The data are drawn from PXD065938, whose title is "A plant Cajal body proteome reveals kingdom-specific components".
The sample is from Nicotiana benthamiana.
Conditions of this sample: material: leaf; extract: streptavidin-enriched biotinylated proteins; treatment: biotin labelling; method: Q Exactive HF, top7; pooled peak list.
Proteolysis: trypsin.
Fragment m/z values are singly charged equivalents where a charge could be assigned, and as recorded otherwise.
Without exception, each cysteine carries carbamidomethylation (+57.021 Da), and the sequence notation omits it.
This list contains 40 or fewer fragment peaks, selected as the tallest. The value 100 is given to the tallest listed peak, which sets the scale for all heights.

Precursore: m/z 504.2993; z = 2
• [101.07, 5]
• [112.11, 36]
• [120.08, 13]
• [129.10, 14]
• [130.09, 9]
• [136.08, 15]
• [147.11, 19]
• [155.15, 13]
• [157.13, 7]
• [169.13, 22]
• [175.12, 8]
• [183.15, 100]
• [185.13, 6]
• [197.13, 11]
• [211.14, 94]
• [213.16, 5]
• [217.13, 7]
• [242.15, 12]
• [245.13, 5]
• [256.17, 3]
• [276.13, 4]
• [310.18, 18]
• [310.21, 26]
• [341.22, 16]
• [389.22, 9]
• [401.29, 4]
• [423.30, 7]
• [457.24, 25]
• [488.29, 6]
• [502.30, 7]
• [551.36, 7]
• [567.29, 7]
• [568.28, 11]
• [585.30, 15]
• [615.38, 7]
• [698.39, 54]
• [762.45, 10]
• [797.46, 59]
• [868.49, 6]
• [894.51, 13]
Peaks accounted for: 147.11 (y1 +K), 310.18 (y2 +Y), 457.24 (y3 +F), 585.30 (y4 +Q), 698.39 (y5 +L), 797.46 (y6 +V), 868.49 (y7 +A), 211.14 (b2 +[+26.0157]-LA), 310.21 (b3 +V), 423.30 (b4 +L), 551.36 (b5 +Q), 129.10 (y1-H2O), 130.09 (y1-NH3), 567.29 (y4-H2O), 568.28 (y4-NH3), 112.11 (a1), 183.15 (a2), 213.16 (internal VL), 242.15 (internal LQ), 276.13 (internal QF), 341.22 (internal VLQ), 389.22 (internal LQF), 488.29 (internal VLQF), 101.07 (Q immonium), 120.08 (F immonium), 136.08 (Y immonium)
ID: [+26.0157]-LAVLQFYK
Chance of being right: 85%
Competing matches: something unlisted [15%]
Theoretical neutral mass: 1006.5852 Da
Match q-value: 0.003
Order taken from the database: none